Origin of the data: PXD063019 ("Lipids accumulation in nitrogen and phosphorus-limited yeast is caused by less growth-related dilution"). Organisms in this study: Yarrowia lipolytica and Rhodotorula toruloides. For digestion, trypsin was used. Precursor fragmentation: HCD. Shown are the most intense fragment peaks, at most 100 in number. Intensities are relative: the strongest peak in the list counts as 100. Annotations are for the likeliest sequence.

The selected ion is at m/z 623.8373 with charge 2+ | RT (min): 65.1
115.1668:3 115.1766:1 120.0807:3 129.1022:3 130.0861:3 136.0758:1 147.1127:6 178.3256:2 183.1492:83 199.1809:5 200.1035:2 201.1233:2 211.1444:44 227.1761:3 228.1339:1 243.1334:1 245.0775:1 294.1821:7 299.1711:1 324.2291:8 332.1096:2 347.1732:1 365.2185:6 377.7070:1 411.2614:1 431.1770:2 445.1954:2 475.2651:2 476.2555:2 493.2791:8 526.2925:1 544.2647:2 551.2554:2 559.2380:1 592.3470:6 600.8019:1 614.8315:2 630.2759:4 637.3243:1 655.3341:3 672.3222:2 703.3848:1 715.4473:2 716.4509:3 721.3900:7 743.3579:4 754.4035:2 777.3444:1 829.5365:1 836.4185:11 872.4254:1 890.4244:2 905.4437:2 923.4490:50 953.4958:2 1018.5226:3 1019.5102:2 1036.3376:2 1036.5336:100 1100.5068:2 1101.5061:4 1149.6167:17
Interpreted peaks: y1 +K = 147.1127; y2 +F = 294.1821; y3 +A = 365.2185; y4 +Q = 493.2791; y5 +V = 592.3470; y6 +E = 721.3900; y7 +D = 836.4185; y8 +S = 923.4490; y9 +L = 1036.5336; y10 +I = 1149.6167; b2 +PI = 211.1444; b3 +L = 324.2291; b4 +S = 411.2614; b5 +D = 526.2925; b6 +E = 655.3341; b7 +V = 754.4035; b9 +QA = 953.4958; y1-H2O = 129.1022; y1-NH3 = 130.0861; y4-H2O = 475.2651; y4-NH3 = 476.2555; y6-H2O = 703.3848; y8-H2O = 905.4437; y9-H2O = 1018.5226; y9-NH3 = 1019.5102; b6-H2O = 637.3243; a2 = 183.1492; parent-H2O++ = 614.8315; int(IL-CO) = 199.1809; int(QA) = 200.1035; int(LS) = 201.1233; int(IL) = 227.1761; int(VQ) = 228.1339; int(DE) = 245.0775; int(VQA) = 299.1711; int(SDE) = 332.1096; int(QAF) = 347.1732; int(SDEV) = 431.1770; int(LSDE) = 445.1954; imm. F = 120.0807
Leading candidate: PILSDEVQAFK
Estimated probability: 99%
Alternative assignments: none in contention
Theoretical neutral mass: 1245.6605 Da; Intensity explained: 90%; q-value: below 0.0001; Neutral mass: 1245.660 Da; Cleavage: one end was not made by the enzyme